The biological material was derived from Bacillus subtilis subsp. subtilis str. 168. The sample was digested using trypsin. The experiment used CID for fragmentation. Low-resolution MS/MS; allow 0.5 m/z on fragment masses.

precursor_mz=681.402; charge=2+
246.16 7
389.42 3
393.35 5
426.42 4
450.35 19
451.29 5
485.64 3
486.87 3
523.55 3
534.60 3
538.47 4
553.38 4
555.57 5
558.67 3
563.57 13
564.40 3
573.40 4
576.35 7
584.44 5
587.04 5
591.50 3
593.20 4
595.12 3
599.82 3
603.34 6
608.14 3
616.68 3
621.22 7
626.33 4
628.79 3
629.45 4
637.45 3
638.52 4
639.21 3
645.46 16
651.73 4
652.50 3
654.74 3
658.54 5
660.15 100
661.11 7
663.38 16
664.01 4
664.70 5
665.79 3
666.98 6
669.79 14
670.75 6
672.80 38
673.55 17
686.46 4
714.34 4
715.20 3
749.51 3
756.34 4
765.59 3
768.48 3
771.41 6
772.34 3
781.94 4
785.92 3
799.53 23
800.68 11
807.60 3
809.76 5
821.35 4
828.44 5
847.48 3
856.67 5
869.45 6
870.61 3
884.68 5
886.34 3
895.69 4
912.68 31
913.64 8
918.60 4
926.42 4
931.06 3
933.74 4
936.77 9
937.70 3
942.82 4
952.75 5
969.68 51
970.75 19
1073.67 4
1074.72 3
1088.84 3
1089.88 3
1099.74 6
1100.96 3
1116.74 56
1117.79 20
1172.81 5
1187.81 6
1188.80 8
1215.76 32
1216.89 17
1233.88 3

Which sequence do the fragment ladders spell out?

Precursor: m/z 681.402; charge: 2+; neutral mass: 1360.789 Da.

y ladder as read from the C-terminus, with water plus a proton (19.018) as the base:
y? 393.35: +374.33 = a gap that this step does not resolve
y? 450.35: +57.00 = G
y? 563.57: +113.22 = L/I
y? 807.60: +244.03 = possibly D + E, or F + P, or L/I + M, or M(+15.99) + P
y? 936.77: +129.17 = E
MH+ exceeds the last y ion by 425.03, corresponding to a gap that this step does not resolve

b series read N-terminus first; origin at a proton (1.007):
b? 426.42: +425.41 = a gap that this step does not resolve
b? 555.57: +129.15 = E
b? 686.46: +130.89 = M
b? 799.53: +113.07 = L/I
b? 912.68: +113.15 = L/I
b? 969.68: +57.00 = G
b? 1116.74: +147.06 = F
b? 1215.76: +99.02 = V
Interval from the last b ion to the full peptide (MH+ less H2O): 128.03 = K/Q

These singly charged ions give only part of the sequence: [425.41 Da]EMLLGFV(K/Q). L = Leu or Ile.

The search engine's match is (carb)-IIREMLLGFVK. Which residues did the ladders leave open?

425.41 Da is (carb)-IIR, whose residues add up to 425.275.
The peptide's calculated mass is 1360.790 Da.

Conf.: probable
Peak annotations: y3+ 393.35, b3+ 426.42, y4+ 450.35, y4+ isotope 451.29, b4-NH3+ 538.47, b4+ 555.57, y5+ 563.57, y5+ isotope 564.40, p-H2O++ 672.80, b5+ 686.46, b6+ 799.53, b6+ isotope 800.68, y7+ 807.60, b7-NH3+ 895.69, b7+ 912.68, b7+ isotope 913.64, y8-H2O+ 918.60, y8+ 936.77, y8+ isotope 937.70, b8+ 969.68, b8+ isotope 970.75, b9-NH3+ 1099.74, b9+ 1116.74, b9+ isotope 1117.79, y10-NH3+ 1188.80, b10+ 1215.76, b10+ isotope 1216.89